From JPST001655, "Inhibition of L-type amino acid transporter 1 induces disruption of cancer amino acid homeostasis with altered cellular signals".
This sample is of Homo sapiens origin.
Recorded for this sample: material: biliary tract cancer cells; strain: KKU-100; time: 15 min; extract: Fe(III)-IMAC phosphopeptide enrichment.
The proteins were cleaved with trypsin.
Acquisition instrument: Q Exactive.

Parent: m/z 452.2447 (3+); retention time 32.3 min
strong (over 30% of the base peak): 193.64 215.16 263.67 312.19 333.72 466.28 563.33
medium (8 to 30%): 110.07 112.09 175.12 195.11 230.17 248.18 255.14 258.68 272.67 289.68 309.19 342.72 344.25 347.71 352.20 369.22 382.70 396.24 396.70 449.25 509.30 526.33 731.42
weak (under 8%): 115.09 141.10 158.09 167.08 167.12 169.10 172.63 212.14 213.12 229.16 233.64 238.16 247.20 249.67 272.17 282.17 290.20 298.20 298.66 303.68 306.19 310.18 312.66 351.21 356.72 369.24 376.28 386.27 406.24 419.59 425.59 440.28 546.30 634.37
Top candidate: [TMT6plex]-RQPT[Phospho]PPPPR
Posterior probability: 65%
Other contenders: [TMT6plex]-RQPPT[Phospho]PPPR 10%
Measured neutral mass: 1353.712 Da
Peak identities for the first candidate:
112.09,imm. R-NH3
158.09,y1-NH3
175.12,y1
193.64,b1 2+
230.17,whole tag
233.64,y4 2+
255.14,y2-NH3
272.17,y2
282.17,y5 2+
306.19,b3 2+
347.71,b4-H3PO4 2+
351.21,y3-H2O
352.20,y3-NH3
369.22,y3
386.27,b1
396.24,b5-H3PO4 2+
396.70,b4 2+
419.59,p-H3PO4 3+
449.25,y4-NH3
466.28,y4
546.30,y5-NH3
563.33,y5